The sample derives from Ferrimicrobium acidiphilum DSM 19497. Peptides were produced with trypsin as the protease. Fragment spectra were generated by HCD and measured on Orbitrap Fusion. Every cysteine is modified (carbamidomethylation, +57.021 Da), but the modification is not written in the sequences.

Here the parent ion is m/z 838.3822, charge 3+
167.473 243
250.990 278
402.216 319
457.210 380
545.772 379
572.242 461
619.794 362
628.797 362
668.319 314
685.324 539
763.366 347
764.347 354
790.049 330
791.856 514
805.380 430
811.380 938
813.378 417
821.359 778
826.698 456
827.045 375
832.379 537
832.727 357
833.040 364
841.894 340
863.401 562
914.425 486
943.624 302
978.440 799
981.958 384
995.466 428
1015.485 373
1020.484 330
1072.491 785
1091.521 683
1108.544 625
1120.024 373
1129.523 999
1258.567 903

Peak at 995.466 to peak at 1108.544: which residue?
Between the peaks lies a gap of 113.078, matching leucine or isoleucine (L/I), for which the residue mass is 113.084.

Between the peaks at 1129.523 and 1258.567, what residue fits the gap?
That is a gap of 129.044, so it matches glutamate (E) (residue mass 129.043).

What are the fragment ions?
y3 = 457.21; y4 = 572.24; y5 = 685.32; y6 = 813.38; y7 = 914.43; y8 = 1015.49; y9 = 1072.49; y10 = 1129.52; y11 = 1258.57; b9 = 995.47; b10 = 1108.54; b7-H2O = 763.37; b7-NH3 = 764.35; b8-NH3 = 863.40; b9-NH3 = 978.44; b10-NH3 = 1091.52; b10-H2O²⁺ = 545.77; b15-NH3²⁺ = 791.86; b16-H2O²⁺ = 841.89; parent-H2O³⁺ = 832.38

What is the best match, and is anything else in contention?
QFGPDHVVDLM[Oxidation]EGGTTQLDYM[Oxidation]K
Assignment confidence: 99%
Lower-ranked matches: none close

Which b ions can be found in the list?
b9 and b10.